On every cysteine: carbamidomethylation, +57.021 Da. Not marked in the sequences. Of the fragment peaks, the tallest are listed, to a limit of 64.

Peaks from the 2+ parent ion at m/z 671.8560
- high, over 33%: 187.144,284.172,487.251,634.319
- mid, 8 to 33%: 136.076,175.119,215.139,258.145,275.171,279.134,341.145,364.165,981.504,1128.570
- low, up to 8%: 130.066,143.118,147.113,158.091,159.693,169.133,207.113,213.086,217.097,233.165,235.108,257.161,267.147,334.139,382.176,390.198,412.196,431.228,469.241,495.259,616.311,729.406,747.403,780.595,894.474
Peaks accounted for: y1 = 147.113, y2 = 275.171, y3 = 390.198, y4 = 487.251, y5 = 634.319, y6 = 747.403, y7 = 894.474, y8 = 981.504, y9 = 1128.570, b2 = 215.139, y2-H2O = 257.161, y2-NH3 = 258.145, y4-H2O = 469.241, y5-H2O = 616.311, b4-H2O = 431.228, a2 = 187.144, internal FS-CO = 207.113, internal PD = 213.086, internal FS-H2O = 217.097, internal FS = 235.108, internal PDQ = 341.145, internal FSF-H2O = 364.165, internal FSF = 382.176, internal IFSF = 495.259
Top candidate: TIFSFIFPDQK
Est. probability: 99%
Formula: C66H95N13O17
Explained intensity: 74%
Protein: Mitochondrial outer membrane protein porin of 36 kDa (KK1_014833, A0A151SX94)
Organism: Cajanus cajan
Observed mass: 1341.697 Da
Order not fixed by the main ion series: T1-I2

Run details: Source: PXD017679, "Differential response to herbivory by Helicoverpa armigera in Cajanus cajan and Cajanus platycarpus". The material is from Cajanus cajan. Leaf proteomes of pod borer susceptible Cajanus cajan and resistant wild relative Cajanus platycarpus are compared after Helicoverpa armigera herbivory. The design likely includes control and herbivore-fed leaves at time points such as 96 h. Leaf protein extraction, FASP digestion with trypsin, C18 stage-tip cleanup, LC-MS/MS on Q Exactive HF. Experimental condition: material: leaf. Proteins were proteolysed with trypsin. Note that the instrument was Q Exactive HF.